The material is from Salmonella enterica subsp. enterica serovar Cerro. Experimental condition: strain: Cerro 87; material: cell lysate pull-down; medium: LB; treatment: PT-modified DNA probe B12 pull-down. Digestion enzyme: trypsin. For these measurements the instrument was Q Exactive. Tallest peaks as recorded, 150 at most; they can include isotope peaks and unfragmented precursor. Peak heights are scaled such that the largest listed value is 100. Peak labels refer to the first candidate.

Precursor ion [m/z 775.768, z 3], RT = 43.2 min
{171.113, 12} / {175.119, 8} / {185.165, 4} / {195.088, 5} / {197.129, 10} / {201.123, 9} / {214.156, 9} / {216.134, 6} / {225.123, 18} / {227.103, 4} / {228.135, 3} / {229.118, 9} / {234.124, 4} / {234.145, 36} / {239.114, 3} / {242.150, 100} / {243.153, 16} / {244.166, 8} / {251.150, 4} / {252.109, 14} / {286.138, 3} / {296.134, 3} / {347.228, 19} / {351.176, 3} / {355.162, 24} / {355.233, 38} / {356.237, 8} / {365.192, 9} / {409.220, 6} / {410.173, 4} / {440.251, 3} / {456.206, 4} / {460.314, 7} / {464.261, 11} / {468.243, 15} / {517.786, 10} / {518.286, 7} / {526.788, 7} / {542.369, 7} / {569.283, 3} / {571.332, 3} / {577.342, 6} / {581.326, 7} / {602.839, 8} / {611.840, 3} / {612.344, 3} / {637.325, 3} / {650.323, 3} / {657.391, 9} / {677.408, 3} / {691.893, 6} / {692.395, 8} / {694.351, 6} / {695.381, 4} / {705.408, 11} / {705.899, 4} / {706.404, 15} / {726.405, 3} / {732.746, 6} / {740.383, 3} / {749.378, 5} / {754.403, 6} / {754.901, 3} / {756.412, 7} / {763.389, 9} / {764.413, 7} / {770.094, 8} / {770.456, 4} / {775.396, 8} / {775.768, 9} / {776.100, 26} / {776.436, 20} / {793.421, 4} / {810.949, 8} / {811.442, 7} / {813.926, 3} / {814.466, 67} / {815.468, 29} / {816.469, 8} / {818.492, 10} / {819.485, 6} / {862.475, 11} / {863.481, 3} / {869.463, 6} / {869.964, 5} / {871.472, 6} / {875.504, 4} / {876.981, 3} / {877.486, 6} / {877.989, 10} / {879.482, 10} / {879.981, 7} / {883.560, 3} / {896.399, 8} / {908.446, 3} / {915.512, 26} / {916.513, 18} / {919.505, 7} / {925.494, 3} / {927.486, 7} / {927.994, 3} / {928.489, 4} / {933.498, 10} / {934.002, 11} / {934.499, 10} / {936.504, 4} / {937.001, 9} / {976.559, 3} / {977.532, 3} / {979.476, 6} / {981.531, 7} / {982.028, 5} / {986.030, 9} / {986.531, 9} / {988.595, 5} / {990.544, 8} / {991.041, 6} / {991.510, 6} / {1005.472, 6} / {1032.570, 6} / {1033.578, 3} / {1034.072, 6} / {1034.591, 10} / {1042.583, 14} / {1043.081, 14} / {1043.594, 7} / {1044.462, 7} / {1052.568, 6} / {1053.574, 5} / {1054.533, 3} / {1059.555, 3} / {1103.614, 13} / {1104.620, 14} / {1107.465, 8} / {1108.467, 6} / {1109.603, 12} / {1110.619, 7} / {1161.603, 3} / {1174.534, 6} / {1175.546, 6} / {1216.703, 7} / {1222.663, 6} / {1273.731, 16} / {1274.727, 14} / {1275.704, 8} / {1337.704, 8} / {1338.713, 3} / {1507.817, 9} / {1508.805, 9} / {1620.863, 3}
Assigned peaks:
242.150	b2
814.466	y7
355.233	b3
234.145	y2
815.468	y7 isotope
915.512	y8
355.162	int(PEQ)
347.228	y3
225.123	b2-NH3
916.513	y8 isotope
243.153	b2 isotope
1273.731	b12
468.243	int(PEQI)
1274.727	b12 isotope
1042.583	y19++
252.109	int(NH)
1043.081	y19++ isotope
1104.620	b10 isotope
1103.614	b10
1109.603	y10
171.113	int(LG)
934.002	b17++ isotope
705.408	b6
464.261	int(LVNH)
818.492	b7
517.786	y9-H2O++
879.482	y16++
933.498	b17++
934.499	b17++ 2nd isotope
214.156	a2
775.768	prec+++
365.192	int(NHL)
986.030	y18++
201.123	int(LS)
229.118	int(ID)
1507.817	y14
986.531	y18++ isotope
770.094	prec-NH3+++
816.469	y7 2nd isotope
810.949	y15++
602.839	y11-H2O++
1337.704	y12
356.237	b3 isotope
526.788	y9++
518.286	y9-H2O++ isotope
756.412	b14++
981.531	b18-NH3++
1216.703	b11
927.486	y17-H2O++
581.326	int(PEQIL)
879.981	y16++ isotope
460.314	y4
754.403	y14++
1052.568	y9
1222.663	y11
869.463	b16++
1034.072	y19-NH3++
409.220	int(LGHT)
216.134	y2-H2O
195.088	int(GH)
869.964	b16++ isotope
982.028	b18-NH3++ isotope
1053.574	y9 isotope
988.595	b9
251.150	int(HL)
227.103	int(PE)
456.206	int(TPEQ)
705.899	b13++
936.504	y17++
875.504	b8
928.489	y17-H2O++ 2nd isotope
611.840	y11++
351.176	int(VNH)
1338.713	y12 isotope
239.114	int(HT)
977.532	y18-NH3++
677.408	a6
1620.863	y15
286.138	int(GID)
754.901	y14++ isotope
296.134	int(GHT)
927.994	y17-H2O++ isotope
612.344	y11++ isotope
What it could be:
1) LQLVNHLGIDLGHTPEQILSK (0.99)
Backbone bonds with an ion: 17 of 20
Precursor neutral mass: 2324.282 Da